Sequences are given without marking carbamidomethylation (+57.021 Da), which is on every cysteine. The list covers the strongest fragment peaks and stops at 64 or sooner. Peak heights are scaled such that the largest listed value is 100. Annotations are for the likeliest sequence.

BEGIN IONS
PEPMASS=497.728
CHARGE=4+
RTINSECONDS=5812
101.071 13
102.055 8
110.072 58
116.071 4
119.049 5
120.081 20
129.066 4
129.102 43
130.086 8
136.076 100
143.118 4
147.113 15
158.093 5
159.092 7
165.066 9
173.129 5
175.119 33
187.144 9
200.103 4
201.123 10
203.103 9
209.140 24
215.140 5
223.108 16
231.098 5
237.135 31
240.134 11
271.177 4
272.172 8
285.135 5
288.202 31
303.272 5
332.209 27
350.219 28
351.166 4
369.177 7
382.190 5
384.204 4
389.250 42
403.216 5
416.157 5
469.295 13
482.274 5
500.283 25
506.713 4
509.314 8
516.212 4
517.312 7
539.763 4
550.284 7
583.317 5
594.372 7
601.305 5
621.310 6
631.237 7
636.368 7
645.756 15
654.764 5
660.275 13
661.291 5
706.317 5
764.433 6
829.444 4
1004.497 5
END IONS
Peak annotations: 136.076 [imm(Y)] | 110.072 [imm(H)] | 389.250 [y3] | 175.119 [y1] | 288.202 [y2] | 500.283 [y4-NH3] | 120.081 [imm(F)] | 645.756 [b10-H2O²⁺] | 660.275 [int PFHYD] | 101.071 [imm(Q)] | 240.134 [b2-H2O] | 187.144 [int TL-CO] | 102.055 [a1] | 517.312 [y4] | 631.237 [b5-H2O] | 369.177 [b3-H2O] | 215.140 [int TL] | 158.093 [y1-NH3] | 416.157 [int HYD] | 285.135 [int FH] | 654.764 [b10²⁺] | 382.190 [int PFH] | 506.713 [b8-H2O²⁺] | 271.177 [y2-NH3] | 516.212 [b4-H2O]
Matches:
- EKEM(ox)DPFHYDYQTLR (good)
Modifications: oxidation on M4 | Molecular formula: C88H126N22O29S | Theoretical neutral mass: 1986.8782 Da | Matched intensity: 54% | Backbone bonds with an ion: 5 of 14 | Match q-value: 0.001 | Protein: FXYD domain-containing ion transport regulator 6 (FXYD6, Q9H0Q3) | Organism: Homo sapiens | Precursor neutral mass: 1986.883 Da

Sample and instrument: The sample was obtained from Homo sapiens. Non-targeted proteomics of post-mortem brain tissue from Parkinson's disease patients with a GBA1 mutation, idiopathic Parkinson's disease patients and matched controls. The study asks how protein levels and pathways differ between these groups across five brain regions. Experimental condition: material: brain tissue; clinical group: idiopathic Parkinson's disease. Proteins were cut into peptides with trypsin. The instrument was Q Exactive HF, and the fragmentation method was HCD.